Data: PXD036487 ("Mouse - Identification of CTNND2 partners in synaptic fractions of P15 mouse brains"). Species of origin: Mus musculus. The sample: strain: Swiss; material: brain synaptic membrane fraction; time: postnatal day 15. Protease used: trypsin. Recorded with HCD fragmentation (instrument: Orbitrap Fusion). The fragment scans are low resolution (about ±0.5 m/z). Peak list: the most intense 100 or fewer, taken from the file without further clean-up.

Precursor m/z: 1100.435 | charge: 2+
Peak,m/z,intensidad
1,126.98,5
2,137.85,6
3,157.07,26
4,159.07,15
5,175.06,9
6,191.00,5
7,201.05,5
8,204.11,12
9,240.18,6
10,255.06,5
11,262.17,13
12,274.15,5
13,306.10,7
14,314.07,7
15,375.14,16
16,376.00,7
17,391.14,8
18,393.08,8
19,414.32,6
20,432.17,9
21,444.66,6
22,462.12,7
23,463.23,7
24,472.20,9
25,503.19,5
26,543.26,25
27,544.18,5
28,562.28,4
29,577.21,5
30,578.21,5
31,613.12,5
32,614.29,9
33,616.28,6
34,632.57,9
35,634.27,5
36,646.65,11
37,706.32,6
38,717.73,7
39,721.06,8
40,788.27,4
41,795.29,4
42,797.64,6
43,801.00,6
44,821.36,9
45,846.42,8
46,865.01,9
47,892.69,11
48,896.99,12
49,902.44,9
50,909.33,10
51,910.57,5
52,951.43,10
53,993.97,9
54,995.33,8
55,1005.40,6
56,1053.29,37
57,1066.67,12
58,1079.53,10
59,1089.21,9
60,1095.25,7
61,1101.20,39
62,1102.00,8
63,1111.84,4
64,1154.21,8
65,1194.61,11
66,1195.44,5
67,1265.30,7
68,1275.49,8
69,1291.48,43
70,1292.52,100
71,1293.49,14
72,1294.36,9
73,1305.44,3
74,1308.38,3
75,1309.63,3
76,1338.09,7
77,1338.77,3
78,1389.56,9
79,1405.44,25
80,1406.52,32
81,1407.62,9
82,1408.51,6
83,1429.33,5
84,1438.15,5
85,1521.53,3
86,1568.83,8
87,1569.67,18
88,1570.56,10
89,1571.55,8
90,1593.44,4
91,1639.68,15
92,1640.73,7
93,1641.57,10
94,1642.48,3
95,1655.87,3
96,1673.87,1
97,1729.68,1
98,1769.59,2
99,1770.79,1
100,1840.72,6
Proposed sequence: ASVCAEAYNPDEEEDDAESR 99%
Molecular formula: C87H130N24O41S; Calculated mass: 2198.8546 Da; Intensity explained: 28%; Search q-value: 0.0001; Species: Mus musculus; Stretches of unproven order: A1-S2, V3-A5, A7-Y8, E14-D15
Annotated peaks: {"157.07": "y(1)-H2O", "159.07": "b(2)", "175.06": "y(1)", "240.18": "b(3)-H2O", "262.17": "y(2)", "391.14": "y(3)", "414.32": "b(5)-H2O", "432.17": "b(5)", "462.12": "y(4)", "543.26": "b(6)-H2O", "577.21": "y(5)", "614.29": "b(7)-H2O", "795.29": "b(8)", "821.36": "y(7)", "909.33": "b(9)", "1079.53": "y(9)", "1194.61": "y(10)", "1195.44": "y(10) 13C", "1291.48": "y(11)", "1405.44": "y(12)", "1639.68": "y(14)", "1640.73": "y(14) 13C"}